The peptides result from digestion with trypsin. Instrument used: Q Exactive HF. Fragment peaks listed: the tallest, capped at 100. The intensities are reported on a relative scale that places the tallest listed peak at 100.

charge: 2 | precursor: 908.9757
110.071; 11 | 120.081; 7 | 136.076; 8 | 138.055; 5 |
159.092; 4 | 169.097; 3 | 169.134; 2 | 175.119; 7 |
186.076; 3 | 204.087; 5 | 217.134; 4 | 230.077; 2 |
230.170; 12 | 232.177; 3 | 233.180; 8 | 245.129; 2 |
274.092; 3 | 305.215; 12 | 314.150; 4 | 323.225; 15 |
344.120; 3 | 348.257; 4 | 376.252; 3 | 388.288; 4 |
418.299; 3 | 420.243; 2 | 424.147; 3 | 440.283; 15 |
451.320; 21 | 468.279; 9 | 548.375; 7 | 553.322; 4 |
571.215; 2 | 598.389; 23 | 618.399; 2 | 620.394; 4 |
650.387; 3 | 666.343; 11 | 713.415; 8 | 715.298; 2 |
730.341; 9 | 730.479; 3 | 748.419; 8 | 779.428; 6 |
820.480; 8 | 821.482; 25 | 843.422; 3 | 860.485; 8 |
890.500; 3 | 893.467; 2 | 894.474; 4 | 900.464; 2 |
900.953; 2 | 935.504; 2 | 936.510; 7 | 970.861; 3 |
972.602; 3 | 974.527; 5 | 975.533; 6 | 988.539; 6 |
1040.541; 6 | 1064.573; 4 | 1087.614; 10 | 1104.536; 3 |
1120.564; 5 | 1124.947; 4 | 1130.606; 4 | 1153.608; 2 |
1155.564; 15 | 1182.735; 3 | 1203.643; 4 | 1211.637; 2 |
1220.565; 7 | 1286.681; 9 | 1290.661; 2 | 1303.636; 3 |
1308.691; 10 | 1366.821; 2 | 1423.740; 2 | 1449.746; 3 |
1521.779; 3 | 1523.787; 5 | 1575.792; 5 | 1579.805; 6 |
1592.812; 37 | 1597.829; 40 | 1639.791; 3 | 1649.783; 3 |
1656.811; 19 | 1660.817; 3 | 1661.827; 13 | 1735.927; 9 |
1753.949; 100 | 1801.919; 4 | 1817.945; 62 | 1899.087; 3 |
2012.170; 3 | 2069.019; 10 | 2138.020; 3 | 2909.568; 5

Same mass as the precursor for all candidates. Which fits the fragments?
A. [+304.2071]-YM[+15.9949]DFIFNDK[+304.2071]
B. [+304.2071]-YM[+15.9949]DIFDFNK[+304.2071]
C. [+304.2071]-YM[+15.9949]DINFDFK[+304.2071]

Candidate C, [+304.2071]-YM[+15.9949]DINFDFK[+304.2071].

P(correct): 99%
Peaks accounted for: 451.320 is y1, 598.389 is y2, 713.415 is y3, 860.485 is y4, 974.527 is y5, 1087.614 is y6, 468.279 is b1, 730.341 is b3, 843.422 is b4, 1104.536 is b6, 666.343 is b3-CH4SO, 779.428 is b4-CH4SO, 893.467 is b5-CH4SO, 1040.541 is b6-CH4SO, 1155.564 is b7-CH4SO, 440.283 is a1, 900.464 is precursor-NH3++, 120.081 is imm F, 136.076 is imm Y, 305.215 is cleaved tag